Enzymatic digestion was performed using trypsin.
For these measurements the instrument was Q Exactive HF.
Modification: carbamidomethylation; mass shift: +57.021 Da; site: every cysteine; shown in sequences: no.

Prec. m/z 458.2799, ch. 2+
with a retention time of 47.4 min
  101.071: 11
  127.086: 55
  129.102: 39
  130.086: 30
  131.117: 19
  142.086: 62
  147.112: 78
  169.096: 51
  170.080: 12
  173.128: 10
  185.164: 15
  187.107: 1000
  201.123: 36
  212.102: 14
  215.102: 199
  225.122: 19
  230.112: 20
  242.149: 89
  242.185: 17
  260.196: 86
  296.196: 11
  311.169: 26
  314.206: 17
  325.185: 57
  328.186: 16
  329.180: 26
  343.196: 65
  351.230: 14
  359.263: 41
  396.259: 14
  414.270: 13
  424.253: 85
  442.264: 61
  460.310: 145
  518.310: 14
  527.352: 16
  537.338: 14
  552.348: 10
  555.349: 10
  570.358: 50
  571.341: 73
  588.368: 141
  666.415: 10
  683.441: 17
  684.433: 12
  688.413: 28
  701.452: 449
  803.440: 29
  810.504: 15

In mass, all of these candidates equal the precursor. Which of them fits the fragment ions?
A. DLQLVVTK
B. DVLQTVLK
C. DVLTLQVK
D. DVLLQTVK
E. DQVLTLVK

B

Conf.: 99%
Matched peaks: a2 at 187.107; y6 at 701.452; b2 at 215.102; y4 at 460.310; y5 at 588.368; int. LQ at 242.149; y2 at 260.196; y1 at 147.112; y5-NH3 at 571.341; int. LQT at 343.196; int. VLQT at 442.264; int. LQT-H2O at 325.185; y5-H2O at 570.358; y3 at 359.263; y1-H2O at 129.102; int. TV at 201.123; y1-NH3 at 130.086; int. QTV-H2O at 311.169; int. QTV at 329.180; int. QT at 230.112; int. TVL at 314.206; y2-H2O at 242.185; y6-H2O at 683.441; b3 at 328.186; int. QT-H2O at 212.102; y6^2 at 351.230; y6-NH3 at 684.433; immonium Q at 101.071; int. TVL-H2O at 296.196; int. TV-CO at 173.128